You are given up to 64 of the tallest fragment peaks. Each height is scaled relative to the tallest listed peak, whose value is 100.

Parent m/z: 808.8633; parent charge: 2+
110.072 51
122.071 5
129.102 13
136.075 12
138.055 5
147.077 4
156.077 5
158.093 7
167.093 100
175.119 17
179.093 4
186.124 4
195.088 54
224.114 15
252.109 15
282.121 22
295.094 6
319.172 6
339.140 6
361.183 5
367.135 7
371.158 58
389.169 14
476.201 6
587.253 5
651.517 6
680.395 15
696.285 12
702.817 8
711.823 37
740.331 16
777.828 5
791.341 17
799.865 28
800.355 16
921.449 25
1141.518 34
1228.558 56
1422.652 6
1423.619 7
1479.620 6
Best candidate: (cam)-HGHSGYGQSTQTGSR
Conf.: 0.45
Other contenders: H(cam)GHSGYGQSTQTGSR - 0.15; HGH(cam)SGYGQSTQTGSR - 0.15; something unlisted - 0.25
Fragment assignments for the leading candidate: {"110.072": "Imm-H", "136.075": "Imm-Y", "158.093": "y1-NH3", "167.093": "a1", "175.119": "y1", "195.088": "b1", "224.114": "a2", "252.109": "b2", "282.121": "internal-GHS", "319.172": "y3", "339.140": "internal-GHSG", "371.158": "b3-H2O", "389.169": "b3", "476.201": "b4", "696.285": "b6", "702.817": "y14-H2O^2", "711.823": "y14^2", "799.865": "p-H2O^2", "800.355": "p-NH3^2", "1141.518": "y11", "1228.558": "y12"}

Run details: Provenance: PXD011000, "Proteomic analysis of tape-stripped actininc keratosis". The analysed material came from Homo sapiens. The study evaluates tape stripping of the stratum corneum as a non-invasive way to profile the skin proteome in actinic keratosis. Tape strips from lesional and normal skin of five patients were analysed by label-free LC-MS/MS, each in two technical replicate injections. Experimental condition: material: skin stratum corneum (tape strip); clinical group: actinic keratosis lesion. The proteins were cleaved with trypsin. Mass spectrometer: Q Exactive. Fragmentation method: HCD.